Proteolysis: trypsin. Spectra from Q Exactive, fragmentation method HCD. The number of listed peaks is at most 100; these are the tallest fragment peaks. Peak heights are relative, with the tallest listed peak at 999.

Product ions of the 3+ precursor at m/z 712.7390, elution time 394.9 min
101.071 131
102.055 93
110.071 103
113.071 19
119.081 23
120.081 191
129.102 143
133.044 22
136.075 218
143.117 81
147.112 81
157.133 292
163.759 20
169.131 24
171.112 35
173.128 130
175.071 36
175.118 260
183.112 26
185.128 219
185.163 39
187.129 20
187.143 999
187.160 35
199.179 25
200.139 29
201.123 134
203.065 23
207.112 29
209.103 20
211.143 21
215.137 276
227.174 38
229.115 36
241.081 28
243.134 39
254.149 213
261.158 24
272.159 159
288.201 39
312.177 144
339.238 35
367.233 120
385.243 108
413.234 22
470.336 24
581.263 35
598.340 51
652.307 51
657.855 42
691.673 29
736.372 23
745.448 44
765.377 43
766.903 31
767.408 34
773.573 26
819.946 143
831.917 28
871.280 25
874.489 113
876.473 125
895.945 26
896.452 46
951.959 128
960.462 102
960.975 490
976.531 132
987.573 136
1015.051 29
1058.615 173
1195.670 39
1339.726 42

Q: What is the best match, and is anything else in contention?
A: IASLIGLESGHAIESSLAVLR [0.99]

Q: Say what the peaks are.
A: 102.055 -> E immonium | 110.071 -> H immonium | 157.133 -> a(2) | 175.118 -> y(1) | 185.128 -> b(2) | 254.149 -> b(3)-H2O | 272.159 -> b(3) | 288.201 -> y(2) | 367.233 -> b(4)-H2O | 385.243 -> b(4) | 413.234 -> IGLE internal | 598.340 -> y(11)++ | 745.448 -> y(7) | 819.946 -> y(16)++ | 874.489 -> y(8) | 876.473 -> y(17)++ | 976.531 -> y(19)++ | 987.573 -> y(9) | 1058.615 -> y(10) | 1195.670 -> y(11) | 1339.726 -> y(13)

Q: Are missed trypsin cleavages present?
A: The peptide contains none.

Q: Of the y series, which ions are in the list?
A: y1, y2, y7, y8, y9, y10, y11, y13, y16, y17 and y19.

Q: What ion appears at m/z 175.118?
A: m/z 175.118 is due to y(1), that is, the last residue (R), charge 1+.